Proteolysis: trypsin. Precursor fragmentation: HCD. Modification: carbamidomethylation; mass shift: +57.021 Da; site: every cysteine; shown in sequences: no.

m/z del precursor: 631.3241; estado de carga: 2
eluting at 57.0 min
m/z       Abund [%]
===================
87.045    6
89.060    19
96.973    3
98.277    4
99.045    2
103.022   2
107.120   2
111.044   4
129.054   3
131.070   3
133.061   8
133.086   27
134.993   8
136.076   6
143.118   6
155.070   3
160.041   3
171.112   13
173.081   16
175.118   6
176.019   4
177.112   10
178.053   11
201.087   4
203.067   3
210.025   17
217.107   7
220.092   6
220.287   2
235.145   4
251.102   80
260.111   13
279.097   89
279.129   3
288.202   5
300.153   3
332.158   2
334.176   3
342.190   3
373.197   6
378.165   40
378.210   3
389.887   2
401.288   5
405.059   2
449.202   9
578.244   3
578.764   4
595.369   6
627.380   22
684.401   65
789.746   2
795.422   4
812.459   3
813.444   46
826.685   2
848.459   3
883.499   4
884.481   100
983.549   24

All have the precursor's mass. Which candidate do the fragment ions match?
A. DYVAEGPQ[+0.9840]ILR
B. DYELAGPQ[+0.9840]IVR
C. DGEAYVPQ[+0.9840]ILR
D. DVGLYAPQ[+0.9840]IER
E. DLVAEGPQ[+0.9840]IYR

A = DYVAEGPQ[+0.9840]ILR. Compare the matched b and y ions: 12 for A, 3 for B, 4 for C, 1 for D and 1 for E.

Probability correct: 98%
Peak identities: 136.08 is imm. Y | 143.12 is internal-VA-CO | 171.11 is internal-VA | 175.12 is y1 | 201.09 is internal-AE | 251.10 is a2 | 279.10 is b2 | 288.20 is y2 | 300.15 is internal-VAE | 334.18 is internal-YVA | 378.17 is b3 | 401.29 is y3 | 449.20 is b4 | 578.24 is b5 | 627.38 is y5 | 684.40 is y6 | 813.44 is y7 | 884.48 is y8 | 983.55 is y9